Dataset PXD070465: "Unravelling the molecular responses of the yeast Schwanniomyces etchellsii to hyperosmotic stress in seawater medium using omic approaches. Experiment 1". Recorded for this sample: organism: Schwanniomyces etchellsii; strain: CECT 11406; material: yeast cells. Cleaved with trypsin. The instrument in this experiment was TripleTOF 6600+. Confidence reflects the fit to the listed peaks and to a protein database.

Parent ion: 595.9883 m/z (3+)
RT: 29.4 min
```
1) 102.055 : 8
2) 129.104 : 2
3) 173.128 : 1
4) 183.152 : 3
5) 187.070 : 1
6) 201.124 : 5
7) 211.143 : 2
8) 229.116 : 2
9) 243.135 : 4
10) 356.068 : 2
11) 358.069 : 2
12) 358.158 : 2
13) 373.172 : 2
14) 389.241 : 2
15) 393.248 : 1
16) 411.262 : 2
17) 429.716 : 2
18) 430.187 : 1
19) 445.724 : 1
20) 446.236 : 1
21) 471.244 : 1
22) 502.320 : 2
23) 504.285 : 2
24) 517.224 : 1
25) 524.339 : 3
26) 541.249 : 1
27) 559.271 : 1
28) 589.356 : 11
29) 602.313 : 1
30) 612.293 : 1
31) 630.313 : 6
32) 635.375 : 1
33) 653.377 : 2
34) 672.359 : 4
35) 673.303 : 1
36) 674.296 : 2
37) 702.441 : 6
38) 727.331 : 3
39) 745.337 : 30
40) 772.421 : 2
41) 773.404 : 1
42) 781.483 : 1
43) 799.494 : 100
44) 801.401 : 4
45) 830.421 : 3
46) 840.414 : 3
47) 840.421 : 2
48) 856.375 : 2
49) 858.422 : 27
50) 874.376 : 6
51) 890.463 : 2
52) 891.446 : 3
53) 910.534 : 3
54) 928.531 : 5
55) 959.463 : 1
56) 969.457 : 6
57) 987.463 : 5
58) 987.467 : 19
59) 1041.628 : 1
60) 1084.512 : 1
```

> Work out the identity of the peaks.
immonium E at 102.055, y1-H2O at 129.104, int(SL-CO) at 173.128, b2 at 187.070, int(SL) at 201.124, int(PI) at 211.143, int(LE) at 243.135, b7++ at 373.172, y3 at 389.241, int(PISL) at 411.262, b8++ at 429.716, b4 at 430.187, int(LDLE) at 471.244, y4 at 502.320, b5 at 517.224, y5 at 589.356, a6 at 602.313, b6-H2O at 612.293, b6 at 630.313, y11++ at 635.375, y6 at 702.441, b7-H2O at 727.331, b7 at 745.337, y7-H2O at 781.483, y7 at 799.494, a8 at 830.421, b8-H2O at 840.414, b8 at 858.422, y8-H2O at 910.534, y8 at 928.531, a9 at 959.463, b9-H2O at 969.457, b9 at 987.463, y9 at 1041.628, b10 at 1084.512

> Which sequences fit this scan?
ADKDSLDLEPISLLEK [near certain]